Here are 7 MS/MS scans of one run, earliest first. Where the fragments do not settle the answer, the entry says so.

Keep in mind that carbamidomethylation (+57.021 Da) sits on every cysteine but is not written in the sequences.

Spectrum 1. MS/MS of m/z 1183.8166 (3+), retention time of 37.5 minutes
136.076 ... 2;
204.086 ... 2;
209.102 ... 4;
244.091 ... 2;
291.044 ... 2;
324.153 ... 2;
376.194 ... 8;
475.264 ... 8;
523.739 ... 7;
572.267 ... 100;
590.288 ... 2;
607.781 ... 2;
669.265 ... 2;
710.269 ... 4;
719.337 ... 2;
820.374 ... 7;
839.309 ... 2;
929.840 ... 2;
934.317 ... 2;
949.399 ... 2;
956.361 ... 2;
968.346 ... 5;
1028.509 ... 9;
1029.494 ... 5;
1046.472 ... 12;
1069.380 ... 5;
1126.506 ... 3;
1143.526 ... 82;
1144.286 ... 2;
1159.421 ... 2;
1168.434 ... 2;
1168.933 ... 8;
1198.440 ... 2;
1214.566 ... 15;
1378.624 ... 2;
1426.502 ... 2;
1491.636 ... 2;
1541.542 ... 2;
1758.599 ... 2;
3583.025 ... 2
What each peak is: 376.194 y3, 475.264 y4, 590.288 y5, 719.337 y6, 820.374 y7, 1046.472 y9, 523.739 y9++, 1143.526 y10, 572.267 y10++, 1214.566 y11, 607.781 y11++, 209.102 b2, 710.269 b7, 839.309 b8, 968.346 b9, 1198.440 b11, 1541.542 b14, 929.840 b17++, 1168.434 b21++, 1126.506 y10-NH3, 956.361 b18-H2O++, 1159.421 b21-H2O++, 244.091 internal-EN, 324.153 internal-PPE, 136.076 imm Y
Possible identities: {"AHEGEGEEETENNDSETAENYAPPETEDVSNR": "fairly confident"}
Molecular formula: C141H209N41O67 | Mass error: +2.0 ppm

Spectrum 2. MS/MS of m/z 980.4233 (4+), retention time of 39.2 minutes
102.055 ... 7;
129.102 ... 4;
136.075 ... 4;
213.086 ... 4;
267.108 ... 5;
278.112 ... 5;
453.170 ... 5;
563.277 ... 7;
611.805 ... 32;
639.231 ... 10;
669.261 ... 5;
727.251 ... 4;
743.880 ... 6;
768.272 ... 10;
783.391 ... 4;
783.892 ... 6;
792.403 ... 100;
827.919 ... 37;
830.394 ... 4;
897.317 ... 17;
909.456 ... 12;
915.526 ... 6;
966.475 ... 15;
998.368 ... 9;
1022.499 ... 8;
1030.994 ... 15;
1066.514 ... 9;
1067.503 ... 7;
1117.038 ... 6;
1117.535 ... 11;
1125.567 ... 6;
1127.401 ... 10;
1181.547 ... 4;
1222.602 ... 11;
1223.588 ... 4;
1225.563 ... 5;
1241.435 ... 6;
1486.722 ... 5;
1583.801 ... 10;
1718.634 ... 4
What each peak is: 915.526 y8, 1486.722 y13, 743.880 y13++, 1583.801 y14, 792.403 y14++, 827.919 y15++, 909.456 y16++, 966.475 y17++, 1030.994 y18++, 1066.514 y19++, 1117.038 y20++, 1181.547 y21++, 267.108 b2, 453.170 b4, 639.231 b6, 768.272 b7, 897.317 b8, 998.368 b9, 1127.401 b10, 1241.435 b11, 129.102 y1-H2O, 783.391 y14-H2O++, 783.892 y14-NH3++, 1022.499 y18-NH3++, 727.251 b13-NH3++, 278.112 internal-NY, 102.055 imm E, 136.075 imm Y, 1117.535 y20++ isotope
Possible identities: {"HEGEGEEETENNDSETAENYAPPETEDVSNRNVVK": "confident"}
Molecular formula: C158H240N46O71 | Mass error: +1.5 ppm

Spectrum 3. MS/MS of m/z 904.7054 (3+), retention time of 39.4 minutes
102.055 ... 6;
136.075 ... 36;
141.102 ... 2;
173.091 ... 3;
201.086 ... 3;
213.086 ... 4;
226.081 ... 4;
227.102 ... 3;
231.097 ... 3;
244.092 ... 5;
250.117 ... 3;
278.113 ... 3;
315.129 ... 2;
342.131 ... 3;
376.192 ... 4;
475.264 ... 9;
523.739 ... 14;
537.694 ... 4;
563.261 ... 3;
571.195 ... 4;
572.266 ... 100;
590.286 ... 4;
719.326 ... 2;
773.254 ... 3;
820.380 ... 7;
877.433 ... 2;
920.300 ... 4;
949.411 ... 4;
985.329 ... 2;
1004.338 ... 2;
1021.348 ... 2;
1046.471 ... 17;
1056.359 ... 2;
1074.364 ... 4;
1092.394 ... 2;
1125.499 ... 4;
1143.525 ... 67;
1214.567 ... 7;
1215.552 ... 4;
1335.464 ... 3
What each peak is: 376.192 y3, 475.264 y4, 590.286 y5, 719.326 y6, 820.380 y7, 949.411 y8, 1046.471 y9, 523.739 y9++, 1143.525 y10, 572.266 y10++, 1214.567 y11, 231.097 b2, 920.300 b8, 1021.348 b9, 1092.394 b10, 1335.464 b12, 1125.499 y10-H2O, 563.261 y10-H2O++, 213.086 b2-H2O, 342.131 b3-H2O, 571.195 b5-H2O, 773.254 b7-H2O, 1004.338 b9-NH3, 102.055 a1, 173.091 internal-TA, 201.086 internal-AE, 226.081 internal-EN-H2O, 227.102 internal-PE, 244.092 internal-EN, 250.117 internal-NY-CO, 278.113 internal-NY, 315.129 internal-AEN, 136.075 imm Y
Possible identities: {"ETENN[+0.9840]DSETAENYAPPETEDVSNR": "tentative", "ETEN[+0.9840]NDSETAENYAPPETEDVSNR": "tentative"}
Localization is not certain.

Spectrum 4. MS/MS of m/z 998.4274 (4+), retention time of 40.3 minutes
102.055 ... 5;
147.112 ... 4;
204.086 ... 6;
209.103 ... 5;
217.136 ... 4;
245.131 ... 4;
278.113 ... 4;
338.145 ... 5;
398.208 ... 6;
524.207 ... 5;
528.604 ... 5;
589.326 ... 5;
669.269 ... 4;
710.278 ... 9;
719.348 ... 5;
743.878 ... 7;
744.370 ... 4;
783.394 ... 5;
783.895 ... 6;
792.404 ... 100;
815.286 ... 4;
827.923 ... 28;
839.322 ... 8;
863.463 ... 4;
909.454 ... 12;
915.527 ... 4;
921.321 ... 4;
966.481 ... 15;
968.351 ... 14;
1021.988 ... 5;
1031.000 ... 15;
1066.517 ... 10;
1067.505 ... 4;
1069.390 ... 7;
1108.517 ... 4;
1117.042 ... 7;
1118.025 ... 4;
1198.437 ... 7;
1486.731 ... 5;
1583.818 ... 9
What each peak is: 147.112 y1, 915.527 y8, 1486.731 y13, 743.878 y13++, 1583.818 y14, 792.404 y14++, 528.604 y14+++, 827.923 y15++, 909.454 y16++, 966.481 y17++, 1031.000 y18++, 1066.517 y19++, 1117.042 y20++, 209.103 b2, 338.145 b3, 524.207 b5, 710.278 b7, 839.322 b8, 968.351 b9, 1069.390 b10, 1198.437 b11, 815.286 b15++, 783.394 y14-H2O++, 783.895 y14-NH3++, 1021.988 y18-H2O++, 1108.517 y20-NH3++, 921.321 b17-H2O++, 278.113 internal-NY, 669.269 internal-PPETED, 102.055 imm E
Possible identities: {"AHEGEGEEETENN[+0.9840]DSETAENYAPPETEDVSNRNVVK": "tentative", "AHEGEGEEETEN[+0.9840]NDSETAENYAPPETEDVSNRNVVK": "tentative"}
Localization is not certain.

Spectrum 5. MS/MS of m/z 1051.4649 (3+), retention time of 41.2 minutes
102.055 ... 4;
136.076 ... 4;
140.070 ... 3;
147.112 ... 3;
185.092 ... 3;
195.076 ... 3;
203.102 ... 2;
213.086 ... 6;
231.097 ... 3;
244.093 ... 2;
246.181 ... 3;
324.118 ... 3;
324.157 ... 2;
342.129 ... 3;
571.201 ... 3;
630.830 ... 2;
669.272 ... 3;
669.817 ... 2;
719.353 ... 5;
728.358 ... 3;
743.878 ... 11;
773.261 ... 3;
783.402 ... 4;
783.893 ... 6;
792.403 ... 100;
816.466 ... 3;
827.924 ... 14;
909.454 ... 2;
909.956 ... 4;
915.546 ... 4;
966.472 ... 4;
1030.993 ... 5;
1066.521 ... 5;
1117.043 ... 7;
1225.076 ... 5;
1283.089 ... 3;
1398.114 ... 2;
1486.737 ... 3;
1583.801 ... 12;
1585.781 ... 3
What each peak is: 147.112 y1, 246.181 y2, 816.466 y7, 630.830 y11++, 1486.737 y13, 743.878 y13++, 1583.801 y14, 792.403 y14++, 827.924 y15++, 909.454 y16++, 966.472 y17++, 1030.993 y18++, 1066.521 y19++, 1117.043 y20++, 1225.076 y22++, 231.097 b2, 783.402 y14-H2O++, 783.893 y14-NH3++, 213.086 b2-H2O, 342.129 b3-H2O, 571.201 b5-H2O, 773.261 b7-H2O, 102.055 a1, 203.102 a2, 244.093 internal-EN, 324.157 internal-PPE, 669.272 internal-PPETED, 136.076 imm Y, 909.956 y16++ isotope
Possible identities: {"ETENN[+0.9840]DSETAENYAPPETEDVSNRNVVK": "tentative", "ETEN[+0.9840]NDSETAENYAPPETEDVSNRNVVK": "tentative"}
Localization is not certain.

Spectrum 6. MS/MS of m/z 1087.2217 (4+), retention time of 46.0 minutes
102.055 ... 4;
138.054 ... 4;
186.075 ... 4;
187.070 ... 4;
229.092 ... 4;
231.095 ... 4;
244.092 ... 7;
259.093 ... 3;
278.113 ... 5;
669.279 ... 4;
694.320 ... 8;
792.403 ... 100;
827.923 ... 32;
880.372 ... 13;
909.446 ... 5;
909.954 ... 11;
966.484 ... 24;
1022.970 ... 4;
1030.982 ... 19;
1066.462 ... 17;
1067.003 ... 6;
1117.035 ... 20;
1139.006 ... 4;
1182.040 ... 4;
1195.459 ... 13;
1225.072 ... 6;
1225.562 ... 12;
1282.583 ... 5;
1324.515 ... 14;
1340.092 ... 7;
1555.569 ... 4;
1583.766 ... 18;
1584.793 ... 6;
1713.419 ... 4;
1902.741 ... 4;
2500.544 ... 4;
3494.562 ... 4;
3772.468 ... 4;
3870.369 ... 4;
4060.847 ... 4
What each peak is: 792.403 y14++, 827.923 y15++, 909.446 y16++, 966.484 y17++, 1030.982 y18++, 1117.035 y20++, 1225.072 y22++, 1282.583 y23++, 187.070 b2, 244.092 b3, 694.320 b7, 880.372 b9, 1066.462 b11, 1324.515 b13, 229.092 internal-NN, 231.095 internal-ET, 259.093 internal-EE, 278.113 internal-NY, 102.055 imm E, 909.954 y16++ isotope
Possible identities: {"DAGLAHEGEGEEETENNDSETAENYAPPETEDVSNRNVVK": "fairly confident"}
Molecular formula: C176H269N51O78 | Mass error: -1.7 ppm

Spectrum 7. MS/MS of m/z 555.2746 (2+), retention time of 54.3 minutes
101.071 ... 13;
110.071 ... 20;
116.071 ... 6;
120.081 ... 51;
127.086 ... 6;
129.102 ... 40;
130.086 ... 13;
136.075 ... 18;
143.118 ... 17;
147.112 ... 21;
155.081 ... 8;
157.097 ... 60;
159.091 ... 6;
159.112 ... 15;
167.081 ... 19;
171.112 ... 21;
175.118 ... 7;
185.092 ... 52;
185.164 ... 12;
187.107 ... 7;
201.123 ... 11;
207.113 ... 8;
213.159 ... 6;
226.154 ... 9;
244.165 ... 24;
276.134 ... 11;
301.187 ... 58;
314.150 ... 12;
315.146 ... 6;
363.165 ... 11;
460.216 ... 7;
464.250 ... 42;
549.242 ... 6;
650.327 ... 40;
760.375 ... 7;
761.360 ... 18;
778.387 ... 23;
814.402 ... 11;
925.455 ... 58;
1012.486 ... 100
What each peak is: 147.112 y1, 244.165 y2, 301.187 y3, 464.250 y4, 650.327 y5, 778.387 y6, 925.455 y7, 1012.486 y8, 185.092 b2, 460.216 b4, 129.102 y1-H2O, 130.086 y1-NH3, 226.154 y2-H2O, 761.360 y6-NH3, 167.081 b2-H2O, 314.150 b3-H2O, 157.097 a2, 127.086 internal-GP-CO, 155.081 internal-GP, 276.134 internal-FQ, 315.146 internal-QW, 363.165 internal-SFQ, 549.242 internal-SFQW, 101.071 imm Q, 120.081 imm F, 136.075 imm Y, 159.091 imm W
Possible identities: {"PSFQWYGPK": "confident"}
Molecular formula: C55H72N12O13 | Mass error: +0.4 ppm

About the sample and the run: The sample comes from Homo sapiens. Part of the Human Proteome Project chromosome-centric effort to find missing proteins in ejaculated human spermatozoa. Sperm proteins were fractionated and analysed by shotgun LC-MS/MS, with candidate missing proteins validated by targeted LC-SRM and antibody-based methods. The sample: material: ejaculated spermatozoa. Ion dissociation was performed by HCD.